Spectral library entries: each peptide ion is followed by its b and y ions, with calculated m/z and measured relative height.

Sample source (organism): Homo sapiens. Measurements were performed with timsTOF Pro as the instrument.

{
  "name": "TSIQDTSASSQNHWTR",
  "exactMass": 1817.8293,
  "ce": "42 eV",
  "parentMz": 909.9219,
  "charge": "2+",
  "mz_array": [276.167,430.230,462.246,545.257,599.305,646.304,713.348,733.336,804.373,841.406,928.438,1015.470,1086.508,1173.540,1220.539,1274.587,1389.614,1517.673],
  "intensity_array": [715,838,638,999,599,507,669,653,484,553,300,184,645,976,507,453,407,184],
  "assignment": ["y2","b4","y3","b5","y4","b6","y5","b7","b8","y6","y7","y8","y9","y10","b12","y11","y12","y13"]
}

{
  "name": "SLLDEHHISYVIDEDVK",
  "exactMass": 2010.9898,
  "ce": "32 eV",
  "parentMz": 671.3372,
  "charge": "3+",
  "mz_array": [361.208,409.219,473.243,490.251,516.759,558.277,598.291,605.278,647.825,659.338,695.336,718.362,727.867,792.389,817.430,832.395,849.902,906.444,933.449,980.494,1032.511,1067.526,1195.574],
  "intensity_array": [431,491,999,443,603,538,727,597,762,561,355,620,325,597,485,367,916,709,325,644,301,390,431],
  "assignment": ["y3","y7(2+)","b8(2+)","y4","b9(2+)","b5","b10(2+)","y5","b11(2+)","y11(2+)","b6","y6","y12(2+)","y13(2+)","y7","b7","y14(2+)","y15(2+)","b16(2+)","y8","b9","y9","b10"]
}

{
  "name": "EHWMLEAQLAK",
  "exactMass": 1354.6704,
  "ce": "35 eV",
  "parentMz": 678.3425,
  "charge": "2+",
  "mz_array": [267.109,331.234,453.188,530.330,659.372,772.456,1025.451,1089.576,1138.535],
  "intensity_array": [999,598,666,659,303,764,379,310,651],
  "assignment": ["b2","y3","b3","y5","y6","y7","b8","y9","b9"]
}

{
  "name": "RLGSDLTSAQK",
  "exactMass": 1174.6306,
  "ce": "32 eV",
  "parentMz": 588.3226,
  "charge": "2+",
  "mz_array": [414.246,433.241,529.273,642.357,830.437,901.474,1029.532],
  "intensity_array": [414,325,999,763,203,690,772],
  "assignment": ["b4","y4","b5","b6","b8","b9","b10"]
}

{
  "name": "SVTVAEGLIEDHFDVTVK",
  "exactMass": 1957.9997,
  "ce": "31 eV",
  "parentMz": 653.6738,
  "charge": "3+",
  "mz_array": [561.324,601.806,686.859,708.393,786.899,886.957,1501.753],
  "intensity_array": [980,657,894,409,999,923,400],
  "assignment": ["y5","y10(2+)","y12(2+)","y6","y14(2+)","y16(2+)","y13"]
}

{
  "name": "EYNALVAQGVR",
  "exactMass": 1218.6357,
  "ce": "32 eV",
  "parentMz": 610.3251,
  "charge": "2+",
  "mz_array": [293.113,331.209,407.156,459.267,478.193,530.305,591.277,629.373,742.457,813.494,927.537],
  "intensity_array": [371,271,590,423,733,728,366,999,780,680,357],
  "assignment": ["b2","y3","b3","y4","b4","y5","b5","y6","y7","y8","y9"]
}

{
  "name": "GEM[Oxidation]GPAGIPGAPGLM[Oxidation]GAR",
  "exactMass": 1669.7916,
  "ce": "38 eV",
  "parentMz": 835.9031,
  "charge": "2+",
  "mz_array": [303.178,616.240,717.371,788.408,845.430,954.435],
  "intensity_array": [622,497,999,562,485,245],
  "assignment": ["y3","b7","y7","y8","y9","b11"]
}

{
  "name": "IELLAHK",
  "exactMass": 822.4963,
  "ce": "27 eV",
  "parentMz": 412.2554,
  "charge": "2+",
  "mz_array": [243.134,284.172,355.209,356.218,468.293,469.302,581.377,677.398,710.420],
  "intensity_array": [137,368,350,213,366,159,999,37,626],
  "assignment": ["b2","y2","y3","b3","y4","b4","y5","b6","y6"]
}

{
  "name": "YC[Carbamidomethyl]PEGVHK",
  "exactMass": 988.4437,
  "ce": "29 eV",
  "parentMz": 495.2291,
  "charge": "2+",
  "mz_array": [284.172,440.262,569.304,666.357,826.388],
  "intensity_array": [661,398,751,789,999],
  "assignment": ["y2","y4","y5","y6","y7"]
}

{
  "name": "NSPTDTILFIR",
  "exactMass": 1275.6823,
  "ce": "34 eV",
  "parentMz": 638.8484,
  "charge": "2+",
  "mz_array": [299.135,435.271,548.355,661.440,762.487,877.514,978.562,1075.615],
  "intensity_array": [539,579,638,408,907,348,401,999],
  "assignment": ["b3","y3","y4","y5","y6","y7","y8","y9"]
}

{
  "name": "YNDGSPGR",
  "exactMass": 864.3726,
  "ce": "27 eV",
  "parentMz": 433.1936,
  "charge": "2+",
  "mz_array": [329.193,416.225,473.247,588.274,702.317],
  "intensity_array": [519,530,352,999,385],
  "assignment": ["y3","y4","y5","y6","y7"]
}

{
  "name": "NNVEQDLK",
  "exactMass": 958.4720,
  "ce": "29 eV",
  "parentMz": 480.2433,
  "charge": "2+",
  "mz_array": [229.093,375.224,457.204,503.282,632.325,731.393,845.436],
  "intensity_array": [622,590,500,352,999,74,434],
  "assignment": ["b2","y3","b4","y4","y5","y6","y7"]
}

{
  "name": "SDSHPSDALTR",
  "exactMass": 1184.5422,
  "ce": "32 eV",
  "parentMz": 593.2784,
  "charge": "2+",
  "mz_array": [276.167,290.098,389.251,427.157,460.288,524.210,575.315,611.242,662.347,726.269,759.400,797.306,896.458,910.390,983.490,1011.438,1098.517],
  "intensity_array": [10,13,10,103,52,13,31,14,61,25,999,32,24,15,15,7,8],
  "assignment": ["y2","b3","y3","b4","y4","b5","y5","b6","y6","b7","y7","b8","y8","b9","y9","b10","y10"]
}

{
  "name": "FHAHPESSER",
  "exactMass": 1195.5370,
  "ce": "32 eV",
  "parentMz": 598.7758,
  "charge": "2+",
  "mz_array": [478.226,493.231,704.321,719.326,841.380,912.417],
  "intensity_array": [662,999,591,550,856,326],
  "assignment": ["y4","b4","y6","b6","y7","y8"]
}